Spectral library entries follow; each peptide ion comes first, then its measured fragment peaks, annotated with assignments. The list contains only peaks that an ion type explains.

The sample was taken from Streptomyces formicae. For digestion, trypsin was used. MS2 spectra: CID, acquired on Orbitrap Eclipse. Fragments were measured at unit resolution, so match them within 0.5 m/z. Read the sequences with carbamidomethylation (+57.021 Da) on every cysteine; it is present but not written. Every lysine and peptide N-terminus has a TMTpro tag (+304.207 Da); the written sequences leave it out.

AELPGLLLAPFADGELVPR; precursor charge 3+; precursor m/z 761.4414
272.14   2737 (y2), 371.27   1327 (y3), 443.25   927 (b6++)
499.90   3452 (b7++), 550.80   1252 (y10++), 591.83   2952 (b9++)
618.35   1057 (b3), 670.46   553 (y6), 785.41   451 (y7)
856.40   484 (y8), 885.54   1168 (b6), 900.46   1017 (b15++)
957.02   2979 (b16++), 1006.54   10000 (b17++), 1100.60   5562 (y10)
1111.73   743 (b8), 1171.59   665 (y11), 1182.81   2288 (b9)
1183.74   2019 (b9 13C)
Assignment confidence: 99%

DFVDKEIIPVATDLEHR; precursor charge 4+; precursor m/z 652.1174
510.32   762 (y9-H2O++), 519.31   7495 (y9++), 567.25   1187 (b2)
575.77   1018 (y10++), 607.35   1565 (b5++), 671.87   7046 (b6++)
728.43   6606 (b7++), 770.52   1375 (y6), 784.95   10000 (b8++)
841.49   1509 (y7), 842.41   792 (y7 13C), 1037.56   7207 (y9)
1038.54   3513 (y9 13C)
Assignment confidence: 99%